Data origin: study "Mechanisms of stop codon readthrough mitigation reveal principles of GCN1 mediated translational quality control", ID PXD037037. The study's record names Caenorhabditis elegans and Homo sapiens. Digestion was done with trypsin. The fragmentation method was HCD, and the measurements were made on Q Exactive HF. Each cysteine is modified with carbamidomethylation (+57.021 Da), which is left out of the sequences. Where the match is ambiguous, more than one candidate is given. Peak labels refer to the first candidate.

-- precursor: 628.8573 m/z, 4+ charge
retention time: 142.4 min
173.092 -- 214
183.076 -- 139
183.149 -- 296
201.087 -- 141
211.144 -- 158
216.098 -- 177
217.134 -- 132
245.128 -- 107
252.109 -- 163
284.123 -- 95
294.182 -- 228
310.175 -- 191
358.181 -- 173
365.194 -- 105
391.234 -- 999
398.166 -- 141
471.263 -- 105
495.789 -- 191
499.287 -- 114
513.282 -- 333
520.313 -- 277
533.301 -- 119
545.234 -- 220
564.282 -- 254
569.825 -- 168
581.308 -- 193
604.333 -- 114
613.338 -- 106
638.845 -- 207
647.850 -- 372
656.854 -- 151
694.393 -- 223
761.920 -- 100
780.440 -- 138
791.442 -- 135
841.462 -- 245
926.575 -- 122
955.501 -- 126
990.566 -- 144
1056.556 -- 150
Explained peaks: 252.11: b2 | 310.18: y2 | 358.18: int. PIM[Oxidation] | 365.19: b3 | 471.26: int. LPIM[Oxidation] | 495.79: y8++ | 513.28: b9++ | 520.31: y4 | 569.83: b10++ | 604.33: b11-H2O++ | 613.34: b11++ | 647.85: b12-H2O++ | 656.85: b12++ | 761.92: b14++ | 780.44: y6 | 791.44: b7 | 926.58: y8-CH4SO | 990.57: y8
Proposed sequence: HNLLEIAPHLSSPLPIM[Oxidation]LPIYK, near certain, 99%
Chemical formula: C118H190N28O30S
Error: +3.1 ppm
Bond coverage: 11 of 21
Protein: Probable glycerol-3-phosphate dehydrogenase, mitochondrial (gpdh-3, P90795)
Position in protein: 150-171
Species: Caenorhabditis elegans
Measured neutral mass: 2511.400 Da
Stretches of unproven order: H1-N2, L4-A7, P8-H9, P13-L14, P15-I16, M17-L18, P19-I20, Y21-K22